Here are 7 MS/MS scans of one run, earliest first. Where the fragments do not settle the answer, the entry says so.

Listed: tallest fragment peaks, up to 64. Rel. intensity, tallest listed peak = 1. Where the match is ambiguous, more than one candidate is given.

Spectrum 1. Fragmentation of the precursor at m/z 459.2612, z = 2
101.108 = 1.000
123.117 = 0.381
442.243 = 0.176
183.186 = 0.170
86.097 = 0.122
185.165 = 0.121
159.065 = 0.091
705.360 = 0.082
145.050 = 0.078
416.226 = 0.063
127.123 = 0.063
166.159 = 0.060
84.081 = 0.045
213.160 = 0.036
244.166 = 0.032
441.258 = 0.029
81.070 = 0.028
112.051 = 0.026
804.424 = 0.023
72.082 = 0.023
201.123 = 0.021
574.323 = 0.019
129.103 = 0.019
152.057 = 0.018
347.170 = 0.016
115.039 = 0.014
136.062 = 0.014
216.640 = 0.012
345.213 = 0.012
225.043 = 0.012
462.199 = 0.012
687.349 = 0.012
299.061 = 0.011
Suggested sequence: IVMTQTPK
Est. probability: 0.90
Assignments:
m/z 72.082: imm(V)
m/z 84.081: imm(K-NH3)
m/z 86.097: imm(L/I)
m/z 101.108: imm(K)
m/z 129.103: y1-H2O
m/z 185.165: a2
m/z 213.160: b2
m/z 244.166: y2
m/z 345.213: y3
m/z 574.323: y5
m/z 687.349: y6-H2O
m/z 705.360: y6
m/z 804.424: y7

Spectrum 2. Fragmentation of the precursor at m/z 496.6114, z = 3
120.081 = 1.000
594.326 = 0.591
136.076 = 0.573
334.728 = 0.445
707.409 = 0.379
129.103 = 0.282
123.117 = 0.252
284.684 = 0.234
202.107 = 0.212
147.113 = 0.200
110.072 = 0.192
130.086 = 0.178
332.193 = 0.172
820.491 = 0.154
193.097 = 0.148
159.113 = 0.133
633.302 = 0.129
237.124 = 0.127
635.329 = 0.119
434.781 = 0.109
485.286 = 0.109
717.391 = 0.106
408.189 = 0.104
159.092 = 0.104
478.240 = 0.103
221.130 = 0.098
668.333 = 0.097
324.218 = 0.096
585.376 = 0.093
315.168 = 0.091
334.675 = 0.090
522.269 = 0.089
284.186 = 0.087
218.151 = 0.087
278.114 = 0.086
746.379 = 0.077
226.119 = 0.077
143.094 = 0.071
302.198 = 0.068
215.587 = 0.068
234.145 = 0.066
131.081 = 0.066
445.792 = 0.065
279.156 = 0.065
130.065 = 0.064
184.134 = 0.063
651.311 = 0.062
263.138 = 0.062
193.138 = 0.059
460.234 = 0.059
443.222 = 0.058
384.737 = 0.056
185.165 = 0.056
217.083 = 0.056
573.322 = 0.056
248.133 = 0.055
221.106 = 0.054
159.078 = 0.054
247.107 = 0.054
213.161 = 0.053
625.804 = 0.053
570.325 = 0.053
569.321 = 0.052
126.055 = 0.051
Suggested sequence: (+42.01)-QGKSPQLLVYNAK
Est. probability: 0.85
Assignments:
m/z 129.103: y1-H2O
m/z 130.086: y1-NH3
m/z 136.076: imm(Y)
m/z 147.113: y1
m/z 218.151: y2
m/z 248.133: y4^2+
m/z 315.168: y3-NH3
m/z 332.193: y3
m/z 334.675: b6^2+
m/z 443.222: b4
m/z 522.269: b5-H2O
m/z 594.326: y5
m/z 651.311: b6-NH3
m/z 668.333: b6
m/z 707.409: y6
m/z 820.491: y7

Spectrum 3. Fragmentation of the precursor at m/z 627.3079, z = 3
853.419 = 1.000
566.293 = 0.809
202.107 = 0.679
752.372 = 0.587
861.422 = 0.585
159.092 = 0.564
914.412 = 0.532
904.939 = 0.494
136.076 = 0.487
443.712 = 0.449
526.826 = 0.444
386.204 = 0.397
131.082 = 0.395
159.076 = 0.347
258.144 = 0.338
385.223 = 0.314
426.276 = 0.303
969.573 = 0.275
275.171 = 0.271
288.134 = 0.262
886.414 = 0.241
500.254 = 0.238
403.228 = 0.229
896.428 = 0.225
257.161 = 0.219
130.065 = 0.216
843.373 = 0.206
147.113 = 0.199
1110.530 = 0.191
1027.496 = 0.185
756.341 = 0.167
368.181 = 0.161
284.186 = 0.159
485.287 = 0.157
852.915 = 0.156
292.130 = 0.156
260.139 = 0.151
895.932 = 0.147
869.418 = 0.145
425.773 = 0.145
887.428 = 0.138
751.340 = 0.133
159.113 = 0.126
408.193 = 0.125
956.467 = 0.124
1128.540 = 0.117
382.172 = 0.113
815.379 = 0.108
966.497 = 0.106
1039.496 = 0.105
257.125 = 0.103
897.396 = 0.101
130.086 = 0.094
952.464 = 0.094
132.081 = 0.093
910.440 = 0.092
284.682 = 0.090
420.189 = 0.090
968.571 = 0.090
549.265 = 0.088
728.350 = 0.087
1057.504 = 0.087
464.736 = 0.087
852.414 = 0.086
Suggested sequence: ASGNIH(+57.02)NYLTWYQQK
Est. probability: 0.65
Assignments:
m/z 130.086: y1-NH3
m/z 131.082: a2
m/z 136.076: imm(Y)
m/z 147.113: y1
m/z 159.076: b2
m/z 159.092: imm(W)
m/z 257.125: internal QQ
m/z 257.161: y2-H2O
m/z 258.144: y2-NH3
m/z 260.139: internal TW-CO
m/z 275.171: y2
m/z 288.134: internal TW
m/z 292.130: internal YQ
m/z 386.204: y3-NH3
m/z 403.228: y3
m/z 420.189: internal YQQ
m/z 549.265: y4-NH3
m/z 566.293: y4
m/z 751.340: b7
m/z 752.372: y5
m/z 852.414: y13-H2O^2+
m/z 852.915: y13-NH3^2+
m/z 853.419: y6
m/z 861.422: y13^2+
m/z 886.414: a8
m/z 895.932: y14-H2O^2+
m/z 896.428: y14-NH3^2+
m/z 904.939: y14^2+
m/z 914.412: b8
m/z 966.497: y7
m/z 1027.496: b9
m/z 1110.530: b10-H2O
m/z 1128.540: b10

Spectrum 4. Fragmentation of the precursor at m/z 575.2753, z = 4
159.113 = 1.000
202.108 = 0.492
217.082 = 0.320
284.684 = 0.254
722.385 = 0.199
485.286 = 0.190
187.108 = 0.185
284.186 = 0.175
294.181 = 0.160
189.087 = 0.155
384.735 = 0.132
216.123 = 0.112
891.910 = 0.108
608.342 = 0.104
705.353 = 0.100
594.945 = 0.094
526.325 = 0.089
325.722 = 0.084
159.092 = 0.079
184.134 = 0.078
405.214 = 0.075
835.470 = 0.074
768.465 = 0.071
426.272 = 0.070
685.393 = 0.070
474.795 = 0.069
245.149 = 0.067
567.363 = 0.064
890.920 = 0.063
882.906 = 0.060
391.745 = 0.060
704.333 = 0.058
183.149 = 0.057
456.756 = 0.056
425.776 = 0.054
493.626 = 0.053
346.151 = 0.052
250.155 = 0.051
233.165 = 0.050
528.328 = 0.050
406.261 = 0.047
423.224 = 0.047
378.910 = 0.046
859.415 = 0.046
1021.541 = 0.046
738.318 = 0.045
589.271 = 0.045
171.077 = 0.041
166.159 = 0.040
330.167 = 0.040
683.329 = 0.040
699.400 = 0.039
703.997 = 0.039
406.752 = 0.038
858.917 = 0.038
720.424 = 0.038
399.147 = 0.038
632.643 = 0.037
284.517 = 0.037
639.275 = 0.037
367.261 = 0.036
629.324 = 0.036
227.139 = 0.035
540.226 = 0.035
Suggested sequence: unidentified

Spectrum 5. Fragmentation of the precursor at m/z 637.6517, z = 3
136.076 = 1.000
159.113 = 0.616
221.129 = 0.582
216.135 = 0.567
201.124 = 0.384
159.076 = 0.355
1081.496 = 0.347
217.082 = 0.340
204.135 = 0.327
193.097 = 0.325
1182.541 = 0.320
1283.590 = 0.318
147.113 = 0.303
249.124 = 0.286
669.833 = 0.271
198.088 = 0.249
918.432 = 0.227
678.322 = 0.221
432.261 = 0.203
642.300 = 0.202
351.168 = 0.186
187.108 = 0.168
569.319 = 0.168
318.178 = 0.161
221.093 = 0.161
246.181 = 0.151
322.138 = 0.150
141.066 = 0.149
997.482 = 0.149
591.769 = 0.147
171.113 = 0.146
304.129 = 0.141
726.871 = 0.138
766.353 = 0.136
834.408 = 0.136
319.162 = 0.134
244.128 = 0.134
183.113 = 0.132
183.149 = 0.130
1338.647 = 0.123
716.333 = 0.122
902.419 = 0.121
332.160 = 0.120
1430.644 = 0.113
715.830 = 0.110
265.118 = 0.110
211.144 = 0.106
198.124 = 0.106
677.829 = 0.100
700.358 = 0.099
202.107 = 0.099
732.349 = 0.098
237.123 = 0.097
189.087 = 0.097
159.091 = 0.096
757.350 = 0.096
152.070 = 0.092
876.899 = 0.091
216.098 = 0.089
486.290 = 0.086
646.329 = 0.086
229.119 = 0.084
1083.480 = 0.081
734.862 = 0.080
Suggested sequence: (+57.02)-SVSELPIMHQDWLNGK
Est. probability: 0.35
Assignments:
m/z 147.113: y1
m/z 159.091: imm(W)
m/z 187.108: y2-NH3
m/z 204.135: y2
m/z 216.135: y4^2+
m/z 244.128: b2
m/z 318.178: y3
m/z 669.833: y11^2+
m/z 732.349: b12-NH3^2+
m/z 834.408: y14^2+
m/z 997.482: y8
m/z 1338.647: y11

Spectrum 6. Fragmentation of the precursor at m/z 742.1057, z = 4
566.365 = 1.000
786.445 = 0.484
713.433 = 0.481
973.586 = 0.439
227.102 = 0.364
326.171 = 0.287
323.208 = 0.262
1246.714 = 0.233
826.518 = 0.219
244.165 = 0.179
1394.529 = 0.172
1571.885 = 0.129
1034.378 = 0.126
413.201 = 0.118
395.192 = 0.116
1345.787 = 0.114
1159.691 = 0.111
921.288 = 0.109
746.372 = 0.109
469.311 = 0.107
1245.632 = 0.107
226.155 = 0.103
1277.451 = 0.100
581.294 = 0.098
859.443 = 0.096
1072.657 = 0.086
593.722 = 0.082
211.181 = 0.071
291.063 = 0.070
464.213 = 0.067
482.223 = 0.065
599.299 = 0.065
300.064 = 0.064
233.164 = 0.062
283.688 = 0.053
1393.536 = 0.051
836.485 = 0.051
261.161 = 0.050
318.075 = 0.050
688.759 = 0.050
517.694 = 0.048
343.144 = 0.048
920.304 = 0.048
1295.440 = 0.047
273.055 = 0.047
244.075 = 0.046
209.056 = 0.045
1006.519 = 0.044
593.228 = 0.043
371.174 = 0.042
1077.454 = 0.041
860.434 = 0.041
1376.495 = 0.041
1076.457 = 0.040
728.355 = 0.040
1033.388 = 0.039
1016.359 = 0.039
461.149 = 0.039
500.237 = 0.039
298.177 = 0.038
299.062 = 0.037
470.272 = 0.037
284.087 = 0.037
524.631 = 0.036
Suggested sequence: (+43.01)-DC(+57.02)GC(+57.02)KPC(+57.02)IC(+57.02)TVPEVSSVFIFPPKPK
Est. probability: 0.55
Assignments:
m/z 226.155: y2-H2O
m/z 227.102: internal PE
m/z 233.164: internal FI-CO
m/z 244.165: y2
m/z 261.161: internal FI
m/z 283.688: y5^2+
m/z 298.177: internal TVP
m/z 323.208: internal PPK
m/z 326.171: internal VPE
m/z 371.174: internal PC(+57.02)I
m/z 413.201: internal PEVS
m/z 461.149: b7^2+
m/z 469.311: y4
m/z 470.272: internal FPPK
m/z 500.237: internal PEVSS
m/z 517.694: b8^2+
m/z 524.631: y14^3+
m/z 566.365: y5
m/z 599.299: internal PEVSSV
m/z 688.759: b11-H2O^2+
m/z 713.433: y6
m/z 786.445: y14^2+
m/z 826.518: y7
m/z 921.288: b7
m/z 973.586: y8
m/z 1016.359: b8-H2O
m/z 1034.378: b8
m/z 1072.657: y9
m/z 1159.691: y10
m/z 1246.714: y11
m/z 1277.451: b10-H2O
m/z 1295.440: b10
m/z 1345.787: y12
m/z 1394.529: b11
m/z 1571.885: y14

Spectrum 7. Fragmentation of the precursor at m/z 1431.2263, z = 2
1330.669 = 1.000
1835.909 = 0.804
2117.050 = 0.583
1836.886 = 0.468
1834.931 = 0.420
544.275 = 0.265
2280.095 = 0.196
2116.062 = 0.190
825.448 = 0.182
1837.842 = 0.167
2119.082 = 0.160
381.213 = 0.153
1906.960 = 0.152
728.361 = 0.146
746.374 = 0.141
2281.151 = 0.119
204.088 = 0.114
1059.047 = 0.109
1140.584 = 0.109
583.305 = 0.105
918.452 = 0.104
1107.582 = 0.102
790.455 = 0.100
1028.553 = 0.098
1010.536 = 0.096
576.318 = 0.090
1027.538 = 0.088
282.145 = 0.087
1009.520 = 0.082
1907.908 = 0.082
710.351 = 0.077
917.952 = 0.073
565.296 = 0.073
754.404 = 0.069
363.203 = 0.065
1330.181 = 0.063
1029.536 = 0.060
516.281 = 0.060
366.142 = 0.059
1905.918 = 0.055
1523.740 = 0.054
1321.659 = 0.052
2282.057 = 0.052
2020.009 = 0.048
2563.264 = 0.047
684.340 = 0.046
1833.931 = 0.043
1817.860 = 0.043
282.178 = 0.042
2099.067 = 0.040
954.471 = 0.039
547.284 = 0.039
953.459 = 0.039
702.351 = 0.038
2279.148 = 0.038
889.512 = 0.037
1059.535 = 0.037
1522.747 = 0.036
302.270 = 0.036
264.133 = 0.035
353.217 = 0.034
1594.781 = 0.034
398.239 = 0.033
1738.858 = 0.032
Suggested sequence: TTPPSVYPLAPGSAAQTN(+0.98)SMVTLGC(+57.02)LVK
Est. probability: 0.60
Also possible: TTPPSVYPLAPGSAAQ(+0.98)TNSMVTLGC(+57.02)LVK [0.25]
The doubt is over which residue is modified.
Assignments (first sequence):
m/z 282.145: b3-H2O
m/z 282.178: internal PLA
m/z 381.213: internal PPSV
m/z 544.275: internal PPSVY
m/z 565.296: b6-H2O
m/z 576.318: y5
m/z 583.305: b6
m/z 728.361: b7-H2O
m/z 746.374: b7
m/z 790.455: y7
m/z 889.512: y8
m/z 917.952: y18^2+
m/z 918.452: y18^2+ isotope
m/z 953.459: y19^2+
m/z 1009.520: b10-H2O
m/z 1027.538: b10
m/z 1107.582: y10
m/z 1321.659: b14-H2O
m/z 1330.181: y26^2+
m/z 1522.747: y14
m/z 1523.740: y14 isotope
m/z 1817.860: y18-NH3
m/z 1834.931: y18
m/z 1905.918: y19
m/z 2099.067: y21-NH3
m/z 2116.062: y21
m/z 2279.148: y22

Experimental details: The sample was taken from Mus musculus. Enzyme: trypsin. Spectra were acquired by HCD fragmentation; the instrument was Q Exactive HF.